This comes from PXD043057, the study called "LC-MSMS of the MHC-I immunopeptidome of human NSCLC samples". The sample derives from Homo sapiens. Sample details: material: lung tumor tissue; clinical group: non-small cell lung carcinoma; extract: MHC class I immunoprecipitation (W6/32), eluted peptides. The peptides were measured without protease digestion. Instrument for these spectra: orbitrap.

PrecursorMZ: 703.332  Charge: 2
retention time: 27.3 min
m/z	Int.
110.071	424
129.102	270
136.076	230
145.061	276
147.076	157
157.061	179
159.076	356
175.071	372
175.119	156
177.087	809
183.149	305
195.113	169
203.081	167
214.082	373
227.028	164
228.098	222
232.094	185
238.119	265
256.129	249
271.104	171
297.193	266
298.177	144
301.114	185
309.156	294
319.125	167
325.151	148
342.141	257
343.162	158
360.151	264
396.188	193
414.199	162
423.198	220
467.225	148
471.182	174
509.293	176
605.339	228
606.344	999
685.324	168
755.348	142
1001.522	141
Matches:
* SGSGAQVGGPISSGSSA (90%)
Elemental formula: C55H92N18O25
Theoretical neutral mass: 1404.6481 Da
Protein: Prelamin-A/C (LMNA, P02545)
Location: 601-617
Organism: Homo sapiens
Marked peaks:
m/z 177.087: y2
m/z 214.082: b3-H2O
m/z 159.076: y2-H2O
m/z 145.061: b2
m/z 360.151: b5
m/z 342.141: b5-H2O
m/z 232.094: b3
m/z 471.182: b6-NH3
m/z 271.104: b4-H2O
m/z 319.125: int SSGS
m/z 298.177: int PIS